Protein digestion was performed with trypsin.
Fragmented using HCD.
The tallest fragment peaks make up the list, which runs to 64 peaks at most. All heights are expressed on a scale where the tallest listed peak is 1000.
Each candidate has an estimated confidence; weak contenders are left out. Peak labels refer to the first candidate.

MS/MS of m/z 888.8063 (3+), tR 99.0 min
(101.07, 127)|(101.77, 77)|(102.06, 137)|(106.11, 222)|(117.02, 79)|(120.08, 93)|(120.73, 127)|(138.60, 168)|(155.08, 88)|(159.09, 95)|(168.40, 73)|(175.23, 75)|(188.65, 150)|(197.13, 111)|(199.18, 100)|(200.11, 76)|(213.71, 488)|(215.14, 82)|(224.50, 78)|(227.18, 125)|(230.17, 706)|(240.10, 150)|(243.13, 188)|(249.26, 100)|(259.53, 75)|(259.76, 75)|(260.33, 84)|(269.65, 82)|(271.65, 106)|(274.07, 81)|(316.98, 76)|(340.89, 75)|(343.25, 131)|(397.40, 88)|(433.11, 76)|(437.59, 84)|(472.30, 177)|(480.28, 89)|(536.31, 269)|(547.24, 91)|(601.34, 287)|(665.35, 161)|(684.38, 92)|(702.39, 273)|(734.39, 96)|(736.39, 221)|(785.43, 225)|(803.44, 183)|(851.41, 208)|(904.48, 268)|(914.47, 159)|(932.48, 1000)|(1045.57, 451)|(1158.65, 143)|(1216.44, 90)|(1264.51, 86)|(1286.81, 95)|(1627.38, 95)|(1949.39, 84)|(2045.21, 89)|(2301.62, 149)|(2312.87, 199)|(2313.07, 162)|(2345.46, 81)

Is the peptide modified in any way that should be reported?
Yes, it carries a TMT 6/10/11-plex tag on the N-terminus, carbamidomethylation on C18 and a TMT 6/10/11-plex tag on K19.

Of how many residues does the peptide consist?
It has 19 residues.

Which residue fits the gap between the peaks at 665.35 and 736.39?
The separation is 71.04, consistent with alanine (A) at residue mass 71.04.

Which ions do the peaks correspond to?
| m/z | ion |
|---|---|
| 536.31 | y2 +C[+57.0215]K[+229.1629] |
| 665.35 | y3 +E |
| 736.39 | y4 +A |
| 851.41 | y5 +D |
| 343.25 | b1 +[+229.1629]-L |
| 472.30 | b2 +E |
| 601.34 | b3 +E |
| 702.39 | b4 +T |
| 803.44 | b5 +T |
| 932.48 | b6 +E |
| 1045.57 | b7 +L |
| 1158.65 | b8 +L |
| 684.38 | b4-H2O |
| 785.43 | b5-H2O |
| 914.47 | b6-H2O |
| 904.48 | a6 |
| 101.07 | imm. Q |
| 102.06 | imm. E |
| 230.17 | intact tag |

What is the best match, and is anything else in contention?
#1 [+229.1629]-LEETTELLEQLATLDAEC[+57.0215]K[+229.1629] (near certain, 99%)

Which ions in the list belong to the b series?
b1, b2, b3, b4, b5, b6, b7 and b8.

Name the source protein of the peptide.
Armadillo repeat-containing protein 6 homolog (CG5721, Q7K486), residues 76 to 94.

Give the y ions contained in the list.
y2, y3, y4 and y5.